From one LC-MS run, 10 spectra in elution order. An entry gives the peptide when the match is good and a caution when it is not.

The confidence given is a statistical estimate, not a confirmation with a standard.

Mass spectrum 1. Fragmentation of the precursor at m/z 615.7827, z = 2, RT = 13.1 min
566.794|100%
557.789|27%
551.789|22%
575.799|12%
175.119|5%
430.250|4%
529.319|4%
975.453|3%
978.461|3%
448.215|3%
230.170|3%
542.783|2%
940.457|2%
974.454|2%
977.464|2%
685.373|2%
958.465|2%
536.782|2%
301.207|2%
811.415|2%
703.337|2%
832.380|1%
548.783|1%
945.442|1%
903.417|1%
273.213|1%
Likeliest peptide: [TMT6plex]-AEVSS[Phospho]GSER (0.55); [TMT6plex]-AEVS[Phospho]SGSER (0.40)
Positional isomers that this scan does not fully resolve.
Neutral mass: 1229.551 Da
Labelled peaks (first sequence): {"175.119": "y(1)", "448.215": "y(4)", "301.207": "b(1)", "430.250": "b(2)", "529.319": "b(3)", "703.337": "y(7)-H3PO4", "832.380": "y(8)-H3PO4", "685.373": "b(5)-H3PO4", "958.465": "b(8)-H3PO4", "273.213": "a(1)", "566.794": "parent-H3PO4^2", "230.170": "whole tag"}

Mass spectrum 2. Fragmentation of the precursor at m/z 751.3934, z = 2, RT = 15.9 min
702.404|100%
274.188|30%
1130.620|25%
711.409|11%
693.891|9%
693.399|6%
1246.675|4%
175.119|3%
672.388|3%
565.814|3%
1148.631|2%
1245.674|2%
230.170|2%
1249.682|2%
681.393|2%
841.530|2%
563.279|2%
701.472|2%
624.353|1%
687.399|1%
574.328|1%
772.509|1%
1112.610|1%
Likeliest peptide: [TMT6plex]-NK[TMT6plex]AS[Phospho]SSDVR (0.95)
Elemental formula: C53[13C]8H107N16[15N]2O23P | Monoisotopic mass: 1500.7703 Da | Neutral mass: 1500.772 Da
Labelled peaks: {"175.119": "y(1)", "274.188": "y(2)", "563.279": "y(5)", "701.472": "b(2)", "772.509": "b(3)", "841.530": "b(4)-H3PO4", "1130.620": "b(7)-H3PO4", "565.814": "b(7)-H3PO4^2", "702.404": "parent-H3PO4^2", "230.170": "whole tag"}

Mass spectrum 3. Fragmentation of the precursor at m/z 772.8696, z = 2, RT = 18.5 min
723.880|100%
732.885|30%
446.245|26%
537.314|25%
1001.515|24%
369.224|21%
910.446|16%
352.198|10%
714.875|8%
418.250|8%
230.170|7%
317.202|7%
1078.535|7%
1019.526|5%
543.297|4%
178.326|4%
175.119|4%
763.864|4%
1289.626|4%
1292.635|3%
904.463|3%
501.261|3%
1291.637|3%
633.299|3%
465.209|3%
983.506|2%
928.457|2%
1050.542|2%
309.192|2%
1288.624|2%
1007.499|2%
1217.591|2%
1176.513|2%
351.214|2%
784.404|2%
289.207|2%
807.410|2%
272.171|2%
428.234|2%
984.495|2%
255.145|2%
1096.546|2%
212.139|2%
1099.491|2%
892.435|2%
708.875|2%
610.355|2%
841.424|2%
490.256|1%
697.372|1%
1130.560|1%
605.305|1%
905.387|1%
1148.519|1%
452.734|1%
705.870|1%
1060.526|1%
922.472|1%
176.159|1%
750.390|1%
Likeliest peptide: [TMT6plex]-SEPPGSGS[Phospho]PAPPR (0.99)
Elemental formula: C60[13C]4H103N17[15N]O24P | Monoisotopic mass: 1543.7235 Da | Neutral mass: 1543.725 Da
Labelled peaks: {"175.119": "y(1)", "272.171": "y(2)", "369.224": "y(3)", "537.314": "y(5)", "905.387": "y(9)", "1099.491": "y(11)", "317.202": "b(1)", "446.245": "b(2)", "543.297": "b(3)", "697.372": "b(5)", "784.404": "b(6)", "841.424": "b(7)", "1176.513": "b(10)", "255.145": "y(2)-NH3", "351.214": "y(3)-H2O", "352.198": "y(3)-NH3", "750.390": "y(8)-H3PO4", "807.410": "y(9)-H3PO4", "904.463": "y(10)-H3PO4", "452.734": "y(10)-H3PO4^2", "1001.515": "y(11)-H3PO4", "501.261": "y(11)-H3PO4^2", "1130.560": "y(12)-H3PO4", "428.234": "b(2)-H2O", "910.446": "b(8)-H3PO4", "1007.499": "b(9)-H3PO4", "1078.535": "b(10)-H3PO4", "289.207": "a(1)", "418.250": "a(2)", "1148.519": "a(10)", "723.880": "parent-H3PO4^2", "763.864": "parent-H2O^2", "230.170": "whole tag"}

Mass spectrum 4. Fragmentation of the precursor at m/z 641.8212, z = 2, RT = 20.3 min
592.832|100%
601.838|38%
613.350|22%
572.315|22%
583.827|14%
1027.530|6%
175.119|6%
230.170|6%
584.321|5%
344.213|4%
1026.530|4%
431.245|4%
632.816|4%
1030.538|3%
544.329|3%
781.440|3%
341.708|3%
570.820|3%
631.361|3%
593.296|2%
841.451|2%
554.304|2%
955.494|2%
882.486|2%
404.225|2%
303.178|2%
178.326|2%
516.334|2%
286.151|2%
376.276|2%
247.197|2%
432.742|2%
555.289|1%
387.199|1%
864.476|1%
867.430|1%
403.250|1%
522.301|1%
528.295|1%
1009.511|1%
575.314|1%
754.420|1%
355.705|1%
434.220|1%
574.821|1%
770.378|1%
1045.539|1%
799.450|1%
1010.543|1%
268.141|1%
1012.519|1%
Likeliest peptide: [TMT6plex]-NSLS[Phospho]PATQR (0.99)
Elemental formula: C47[13C]4H89N15[15N]O20P | Monoisotopic mass: 1281.6281 Da | Neutral mass: 1281.628 Da
Labelled peaks: {"175.119": "y(1)", "303.178": "y(2)", "404.225": "y(3)", "572.315": "y(5)", "344.213": "b(1)", "431.245": "b(2)", "544.329": "b(3)", "286.151": "y(2)-NH3", "387.199": "y(3)-NH3", "554.304": "y(5)-H2O", "555.289": "y(5)-NH3", "754.420": "y(7)-H3PO4", "841.451": "y(8)-H3PO4", "613.350": "b(4)-H3PO4", "781.440": "b(6)-H3PO4", "882.486": "b(7)-H3PO4", "1010.543": "b(8)-H3PO4", "403.250": "a(2)", "516.334": "a(3)", "592.832": "parent-H3PO4^2", "632.816": "parent-H2O^2", "230.170": "whole tag"}

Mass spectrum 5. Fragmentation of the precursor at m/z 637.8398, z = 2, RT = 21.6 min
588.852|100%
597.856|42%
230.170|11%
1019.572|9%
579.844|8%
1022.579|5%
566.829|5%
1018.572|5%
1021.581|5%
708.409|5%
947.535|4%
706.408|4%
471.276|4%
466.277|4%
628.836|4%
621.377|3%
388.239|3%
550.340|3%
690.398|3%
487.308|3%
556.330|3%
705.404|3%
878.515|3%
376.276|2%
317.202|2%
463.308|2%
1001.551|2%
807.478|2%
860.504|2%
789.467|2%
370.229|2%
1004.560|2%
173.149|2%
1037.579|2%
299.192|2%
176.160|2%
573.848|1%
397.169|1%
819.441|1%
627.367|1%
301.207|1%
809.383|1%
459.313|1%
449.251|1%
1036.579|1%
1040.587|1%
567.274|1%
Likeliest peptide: [TMT6plex]-S[Phospho]AVSASSK[TMT6plex] (0.95)
Elemental formula: C45[13C]8H94N11[15N]2O20P | Monoisotopic mass: 1273.6685 Da | Neutral mass: 1273.665 Da
Labelled peaks: {"376.276": "y(1)", "463.308": "y(2)", "550.340": "y(3)", "621.377": "y(4)", "708.409": "y(5)", "807.478": "y(6)", "878.515": "y(7)", "397.169": "b(1)", "567.274": "b(3)", "690.398": "y(5)-H2O", "789.467": "y(6)-H2O", "860.504": "y(7)-H2O", "370.229": "b(2)-H3PO4", "556.330": "b(4)-H3PO4", "627.367": "b(5)-H3PO4", "588.852": "parent-H3PO4^2", "628.836": "parent-H2O^2", "230.170": "whole tag"}

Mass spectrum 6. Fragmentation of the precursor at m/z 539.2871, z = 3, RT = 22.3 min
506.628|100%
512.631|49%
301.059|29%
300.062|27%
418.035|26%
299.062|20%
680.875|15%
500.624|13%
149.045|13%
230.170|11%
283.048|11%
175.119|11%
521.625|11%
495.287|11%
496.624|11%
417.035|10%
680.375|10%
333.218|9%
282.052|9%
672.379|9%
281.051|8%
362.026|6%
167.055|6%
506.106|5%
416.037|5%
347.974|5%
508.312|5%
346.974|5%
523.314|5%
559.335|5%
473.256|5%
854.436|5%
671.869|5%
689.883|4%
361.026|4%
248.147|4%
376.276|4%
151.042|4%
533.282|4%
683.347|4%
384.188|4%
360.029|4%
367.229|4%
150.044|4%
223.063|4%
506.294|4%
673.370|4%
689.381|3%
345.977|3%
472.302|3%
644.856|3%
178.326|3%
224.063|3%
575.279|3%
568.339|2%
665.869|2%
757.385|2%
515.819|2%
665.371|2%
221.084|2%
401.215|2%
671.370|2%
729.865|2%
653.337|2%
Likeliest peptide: [TMT6plex]-S[Phospho]SSLK[TMT6plex]SSPER (0.45); [TMT6plex]-SSS[Phospho]LK[TMT6plex]SSPER (0.25); [TMT6plex]-SS[Phospho]SLK[TMT6plex]SSPER (0.25)
Positional isomers that this scan does not fully resolve.
Neutral mass: 1614.839 Da
Labelled peaks (first sequence): {"175.119": "y(1)", "401.215": "y(3)", "575.279": "y(5)", "523.314": "y(7)^2", "384.188": "y(3)-NH3", "473.256": "b(3)-H3PO4", "472.302": "b(5)-H3PO4^2", "515.819": "b(6)-H3PO4^2", "559.335": "b(7)-H3PO4^2", "672.379": "b(9)-H3PO4^2", "506.628": "parent-H3PO4^3", "533.282": "parent-H2O^3", "230.170": "whole tag"}

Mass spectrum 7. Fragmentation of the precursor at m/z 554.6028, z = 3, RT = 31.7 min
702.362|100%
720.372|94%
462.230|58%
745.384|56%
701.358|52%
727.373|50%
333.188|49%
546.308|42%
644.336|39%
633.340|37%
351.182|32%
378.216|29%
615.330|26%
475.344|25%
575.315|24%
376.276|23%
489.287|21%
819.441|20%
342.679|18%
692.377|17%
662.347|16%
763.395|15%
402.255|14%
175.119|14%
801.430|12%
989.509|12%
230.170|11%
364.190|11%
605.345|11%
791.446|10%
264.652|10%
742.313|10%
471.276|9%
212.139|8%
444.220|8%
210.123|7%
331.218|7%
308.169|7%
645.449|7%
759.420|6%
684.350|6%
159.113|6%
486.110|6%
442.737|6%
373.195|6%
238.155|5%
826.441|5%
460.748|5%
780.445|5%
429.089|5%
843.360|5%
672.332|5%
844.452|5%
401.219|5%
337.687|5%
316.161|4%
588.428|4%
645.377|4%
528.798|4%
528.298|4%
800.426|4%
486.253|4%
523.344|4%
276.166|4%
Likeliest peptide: [TMT6plex]-TASGSSVTS[Phospho]LEGTR (0.95)
Elemental formula: C61[13C]4H114N18[15N]O29P | Monoisotopic mass: 1660.7872 Da | Neutral mass: 1660.787 Da
Labelled peaks: {"175.119": "y(1)", "276.166": "y(2)", "333.188": "y(3)", "462.230": "y(4)", "575.315": "y(5)", "742.313": "y(6)", "843.360": "y(7)", "331.218": "b(1)", "402.255": "b(2)", "489.287": "b(3)", "546.308": "b(4)", "633.340": "b(5)", "720.372": "b(6)", "819.441": "b(7)", "316.161": "y(3)-NH3", "444.220": "y(4)-H2O", "644.336": "y(6)-H3PO4", "745.384": "y(7)-H3PO4", "373.195": "y(7)-H3PO4^2", "844.452": "y(8)-H3PO4", "471.276": "b(3)-H2O", "528.298": "b(4)-H2O", "615.330": "b(5)-H2O", "702.362": "b(6)-H2O", "801.430": "b(7)-H2O", "989.509": "b(9)-H3PO4", "605.345": "a(5)", "692.377": "a(6)", "791.446": "a(7)", "230.170": "whole tag"}

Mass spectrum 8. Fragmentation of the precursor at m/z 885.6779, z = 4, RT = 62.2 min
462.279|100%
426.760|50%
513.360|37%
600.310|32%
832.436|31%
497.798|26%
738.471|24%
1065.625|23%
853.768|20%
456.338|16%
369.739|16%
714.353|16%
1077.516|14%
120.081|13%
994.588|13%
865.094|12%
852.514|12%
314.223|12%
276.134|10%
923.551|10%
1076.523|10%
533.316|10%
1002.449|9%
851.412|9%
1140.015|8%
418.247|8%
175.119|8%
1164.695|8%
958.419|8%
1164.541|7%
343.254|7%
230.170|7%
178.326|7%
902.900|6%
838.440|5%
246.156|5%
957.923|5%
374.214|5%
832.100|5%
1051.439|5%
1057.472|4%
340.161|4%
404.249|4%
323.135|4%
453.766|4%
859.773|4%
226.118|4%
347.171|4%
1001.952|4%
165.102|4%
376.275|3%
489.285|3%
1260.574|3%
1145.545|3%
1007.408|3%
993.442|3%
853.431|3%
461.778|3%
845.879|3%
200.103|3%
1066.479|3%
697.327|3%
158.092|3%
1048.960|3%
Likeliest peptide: [TMT6plex]-LLGPQNAAAVFQAQNSDVQDS[Phospho]PQHNPEQAR (0.95)
Elemental formula: C144[13C]4H233N45[15N]O53P | Monoisotopic mass: 3538.6793 Da | Neutral mass: 3538.682 Da
Labelled peaks: {"175.119": "y(1)", "246.156": "y(2)", "374.214": "y(3)", "600.310": "y(5)", "714.353": "y(6)", "851.412": "y(7)", "1076.523": "y(9)", "1066.479": "y(29)^3", "343.254": "b(1)", "456.338": "b(2)", "513.360": "b(3)", "738.471": "b(5)", "852.514": "b(6)", "923.551": "b(7)", "994.588": "b(8)", "1065.625": "b(9)", "1164.695": "b(10)", "158.092": "y(1)-NH3", "697.327": "y(6)-NH3", "1145.545": "y(10)-H3PO4", "1260.574": "y(11)-H3PO4", "1001.952": "y(18)-H3PO4^2", "340.161": "internal PQN", "347.171": "internal FQA", "120.081": "immonium F", "230.170": "whole tag"}

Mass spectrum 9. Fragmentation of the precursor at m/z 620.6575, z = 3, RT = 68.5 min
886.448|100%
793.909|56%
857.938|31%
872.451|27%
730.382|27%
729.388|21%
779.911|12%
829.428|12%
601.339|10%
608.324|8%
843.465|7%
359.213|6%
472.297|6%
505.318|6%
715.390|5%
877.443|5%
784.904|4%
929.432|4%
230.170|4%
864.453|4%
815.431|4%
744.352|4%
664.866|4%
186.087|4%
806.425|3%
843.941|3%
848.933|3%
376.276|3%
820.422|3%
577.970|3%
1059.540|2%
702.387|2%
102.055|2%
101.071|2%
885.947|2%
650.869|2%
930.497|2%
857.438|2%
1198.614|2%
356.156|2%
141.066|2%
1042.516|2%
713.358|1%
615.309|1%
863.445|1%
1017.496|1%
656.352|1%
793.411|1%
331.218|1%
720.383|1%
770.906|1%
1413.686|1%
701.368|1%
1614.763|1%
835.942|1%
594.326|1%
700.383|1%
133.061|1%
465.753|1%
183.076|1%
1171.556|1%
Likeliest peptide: [TMT6plex]-EITM[Oxidation]VEQQIS[Phospho]K[TMT6plex] (0.90)
Elemental formula: C71[13C]8H137N16[15N]2O28PS | Monoisotopic mass: 1858.9517 Da | Neutral mass: 1858.951 Da
Labelled peaks: {"376.276": "y(1)", "656.352": "y(3)", "359.213": "b(1)", "472.297": "b(2)", "720.383": "b(4)", "702.387": "y(10)-H3PO4^2", "331.218": "a(1)", "101.071": "immonium Q", "102.055": "immonium E", "230.170": "whole tag"}

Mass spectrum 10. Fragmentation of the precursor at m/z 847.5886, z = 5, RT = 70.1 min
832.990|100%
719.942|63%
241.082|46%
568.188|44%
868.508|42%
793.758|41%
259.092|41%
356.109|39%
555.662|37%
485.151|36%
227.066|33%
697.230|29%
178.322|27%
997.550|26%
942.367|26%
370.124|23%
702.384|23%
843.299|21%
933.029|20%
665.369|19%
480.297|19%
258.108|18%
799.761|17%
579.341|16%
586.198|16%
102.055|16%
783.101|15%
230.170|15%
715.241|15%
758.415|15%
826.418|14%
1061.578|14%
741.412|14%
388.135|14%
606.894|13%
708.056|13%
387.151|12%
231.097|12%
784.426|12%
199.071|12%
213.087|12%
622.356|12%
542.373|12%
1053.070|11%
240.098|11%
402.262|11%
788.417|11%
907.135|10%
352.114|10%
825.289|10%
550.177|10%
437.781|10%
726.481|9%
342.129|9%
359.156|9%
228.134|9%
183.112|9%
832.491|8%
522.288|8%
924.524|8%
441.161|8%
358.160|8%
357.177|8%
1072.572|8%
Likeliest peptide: [Acetyl]-S[Phospho]DEETEQVEEEAQEEEVQEEAPEPEEK[TMT6plex]PRPK[TMT6plex] (0.99)
Elemental formula: C168[13C]8H276N41[15N]2O75P | Monoisotopic mass: 4232.9052 Da | Neutral mass: 4232.907 Da
Labelled peaks: {"726.481": "y(4)", "542.373": "y(5)^2", "606.894": "y(6)^2", "719.942": "y(8)^2", "480.297": "y(8)^3", "832.990": "y(10)^2", "555.662": "y(10)^3", "868.508": "y(11)^2", "579.341": "y(11)^3", "933.029": "y(12)^2", "622.356": "y(12)^3", "997.550": "y(13)^2", "665.369": "y(13)^3", "1061.578": "y(14)^2", "708.056": "y(14)^3", "924.524": "y(12)-NH3^2", "1053.070": "y(14)-NH3^2", "227.066": "b(2)-H3PO4", "356.109": "b(3)-H3PO4", "485.151": "b(4)-H3PO4", "586.198": "b(5)-H3PO4", "715.241": "b(6)-H3PO4", "843.299": "b(7)-H3PO4", "942.367": "b(8)-H3PO4", "213.087": "internal ET-H2O", "228.134": "internal QV", "231.097": "internal ET", "240.098": "internal EQ-H2O", "241.082": "internal EE-H2O", "258.108": "internal EQ", "259.092": "internal EE", "357.177": "internal EQV", "358.160": "internal VEE", "359.156": "internal TEQ", "370.124": "internal EEE-H2O", "387.151": "internal QEE", "388.135": "internal EEE", "102.055": "immonium E", "230.170": "whole tag"}

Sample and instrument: The sample comes from Mus musculus. Recorded for this sample: strain: C57BL/6J; material: quadriceps muscle; extract: TiO2 phosphopeptide enrichment (acetyl-lysine flow-through); sex: male; mixed groups: young, aged, aged + Corylin, pooled reference. Digestion was done with trypsin. The mass spectrometer was Orbitrap Fusion Lumos.